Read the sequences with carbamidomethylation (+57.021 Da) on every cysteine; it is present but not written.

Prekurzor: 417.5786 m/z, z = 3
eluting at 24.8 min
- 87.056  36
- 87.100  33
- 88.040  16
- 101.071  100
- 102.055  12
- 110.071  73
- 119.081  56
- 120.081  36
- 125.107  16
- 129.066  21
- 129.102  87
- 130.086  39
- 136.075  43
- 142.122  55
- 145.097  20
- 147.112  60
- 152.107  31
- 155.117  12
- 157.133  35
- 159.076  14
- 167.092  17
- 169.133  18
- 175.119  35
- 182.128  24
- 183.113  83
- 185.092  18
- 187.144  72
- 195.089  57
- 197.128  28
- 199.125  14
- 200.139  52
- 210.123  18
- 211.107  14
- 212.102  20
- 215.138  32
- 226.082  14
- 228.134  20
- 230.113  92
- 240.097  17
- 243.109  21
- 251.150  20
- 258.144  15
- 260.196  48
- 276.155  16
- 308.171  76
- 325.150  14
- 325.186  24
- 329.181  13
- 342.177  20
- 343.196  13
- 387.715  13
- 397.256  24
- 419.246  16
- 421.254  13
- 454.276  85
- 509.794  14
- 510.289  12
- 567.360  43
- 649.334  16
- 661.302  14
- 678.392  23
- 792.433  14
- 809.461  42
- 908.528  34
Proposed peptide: LTQVNQLGHLK
ID confidence: 99%
Modifications: none | Chemical formula: C55H95N17O16 | Matched intensity: 49% | Protein: Protein phosphatase 1 regulatory subunit 7 (PHATRDRAFT_14518, B7G5N3) | Residues: 206-216 | Observed mass: 1249.714 Da
Annotation:
- 87.056  36 (Imm-N)
- 87.100  33 (?)
- 88.040  16 (?)
- 101.071  100 (Imm-Q)
- 102.055  12 (?)
- 110.071  73 (Imm-H)
- 119.081  56 (?)
- 120.081  36 (?)
- 125.107  16 (?)
- 129.066  21 (?)
- 129.102  87 (y1-H2O)
- 130.086  39 (y1-NH3)
- 136.075  43 (?)
- 142.122  55 (?)
- 145.097  20 (?)
- 147.112  60 (y1)
- 152.107  31 (?)
- 155.117  12 (?)
- 157.133  35 (?)
- 159.076  14 (?)
- 167.092  17 (?)
- 169.133  18 (?)
- 175.119  35 (?)
- 182.128  24 (?)
- 183.113  83 (?)
- 185.092  18 (?)
- 187.144  72 (a2)
- 195.089  57 (?)
- 197.128  28 (b2-H2O)
- 199.125  14 (?)
- 200.139  52 (?)
- 210.123  18 (?)
- 211.107  14 (?)
- 212.102  20 (?)
- 215.138  32 (b2)
- 226.082  14 (?)
- 228.134  20 (?)
- 230.113  92 (?)
- 240.097  17 (?)
- 243.109  21 (?)
- 251.150  20 (?)
- 258.144  15 (?)
- 260.196  48 (y2)
- 276.155  16 (?)
- 308.171  76 (int. LGH)
- 325.150  14 (?)
- 325.186  24 (b3-H2O)
- 329.181  13 (int. TQV)
- 342.177  20 (int. QVN)
- 343.196  13 (b3)
- 387.715  13 (?)
- 397.256  24 (y3)
- 419.246  16 (?)
- 421.254  13 (int. LGHL)
- 454.276  85 (y4)
- 509.794  14 (?)
- 510.289  12 (y9-NH3^2)
- 567.360  43 (y5)
- 649.334  16 (?)
- 661.302  14 (?)
- 678.392  23 (y6-NH3)
- 792.433  14 (y7-NH3)
- 809.461  42 (y7)
- 908.528  34 (y8)

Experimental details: Species: Phaeodactylum tricornutum. The sample: material: cells. The peptides result from digestion with trypsin. Spectra were acquired on Q Exactive Plus.